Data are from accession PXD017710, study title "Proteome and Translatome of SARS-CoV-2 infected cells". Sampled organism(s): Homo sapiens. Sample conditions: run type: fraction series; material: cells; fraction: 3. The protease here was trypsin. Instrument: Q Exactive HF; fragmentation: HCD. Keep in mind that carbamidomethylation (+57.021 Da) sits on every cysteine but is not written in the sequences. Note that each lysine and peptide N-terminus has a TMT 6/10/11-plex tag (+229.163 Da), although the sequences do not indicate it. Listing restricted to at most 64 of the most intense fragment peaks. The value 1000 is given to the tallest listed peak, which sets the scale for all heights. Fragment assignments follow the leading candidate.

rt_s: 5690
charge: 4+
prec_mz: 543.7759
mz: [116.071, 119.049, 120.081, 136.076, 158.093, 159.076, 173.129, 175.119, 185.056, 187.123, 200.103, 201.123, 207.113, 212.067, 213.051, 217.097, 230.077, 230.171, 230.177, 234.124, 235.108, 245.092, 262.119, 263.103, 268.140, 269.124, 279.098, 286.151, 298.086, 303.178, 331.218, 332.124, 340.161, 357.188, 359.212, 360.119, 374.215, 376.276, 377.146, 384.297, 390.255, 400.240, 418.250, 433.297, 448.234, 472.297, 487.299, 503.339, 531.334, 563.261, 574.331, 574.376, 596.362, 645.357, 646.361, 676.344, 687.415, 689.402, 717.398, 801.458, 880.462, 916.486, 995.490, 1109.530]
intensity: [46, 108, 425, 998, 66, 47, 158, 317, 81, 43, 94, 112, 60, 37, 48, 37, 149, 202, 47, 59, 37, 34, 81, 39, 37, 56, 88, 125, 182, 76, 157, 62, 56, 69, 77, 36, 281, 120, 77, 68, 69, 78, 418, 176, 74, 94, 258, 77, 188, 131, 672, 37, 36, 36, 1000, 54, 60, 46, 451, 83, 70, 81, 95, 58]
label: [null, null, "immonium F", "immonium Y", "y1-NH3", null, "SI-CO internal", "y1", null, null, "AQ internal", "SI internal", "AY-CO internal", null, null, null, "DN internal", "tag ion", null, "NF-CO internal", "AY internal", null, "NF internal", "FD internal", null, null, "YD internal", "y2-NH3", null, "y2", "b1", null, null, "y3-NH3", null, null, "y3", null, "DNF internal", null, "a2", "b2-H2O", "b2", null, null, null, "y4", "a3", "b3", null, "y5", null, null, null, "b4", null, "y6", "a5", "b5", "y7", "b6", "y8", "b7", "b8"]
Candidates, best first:
* TSIDAYDNFDNISLAQR (confident)
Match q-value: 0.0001 | Measured neutral mass: 2171.074 Da